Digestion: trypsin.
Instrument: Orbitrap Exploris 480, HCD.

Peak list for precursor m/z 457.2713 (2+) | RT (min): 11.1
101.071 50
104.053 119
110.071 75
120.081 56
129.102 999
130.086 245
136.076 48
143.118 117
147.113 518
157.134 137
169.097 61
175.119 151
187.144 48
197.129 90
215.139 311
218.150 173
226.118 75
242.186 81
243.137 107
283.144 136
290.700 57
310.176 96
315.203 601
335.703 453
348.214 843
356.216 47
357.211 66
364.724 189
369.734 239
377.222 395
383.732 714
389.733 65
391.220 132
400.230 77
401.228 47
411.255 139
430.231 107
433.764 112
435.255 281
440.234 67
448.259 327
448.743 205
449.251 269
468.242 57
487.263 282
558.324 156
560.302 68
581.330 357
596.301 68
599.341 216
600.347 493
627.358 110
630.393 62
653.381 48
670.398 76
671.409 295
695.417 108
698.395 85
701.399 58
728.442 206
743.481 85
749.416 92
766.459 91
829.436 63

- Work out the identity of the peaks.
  {"147.113": "y1 +K", "218.150": "y2 +A", "315.203": "y3 +P", "430.231": "y4 +D", "558.324": "y5 +K", "671.409": "y6 +L", "243.137": "b2 +EL", "356.216": "b3 +L", "599.341": "b5 +KD", "129.102": "y1-H2O", "130.086": "y1-NH3", "581.330": "b5-H2O", "749.416": "b7-H2O", "215.139": "a2", "357.211": "int LKD"}

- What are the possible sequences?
  ELLKDPAK
Assignment confidence: 0.99

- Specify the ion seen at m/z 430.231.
  The ion y4 gives the peak at m/z 430.231; it corresponds to the last 4 residues (DPAK), charge 1+.

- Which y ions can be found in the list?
  y1, y2, y3, y4, y5 and y6.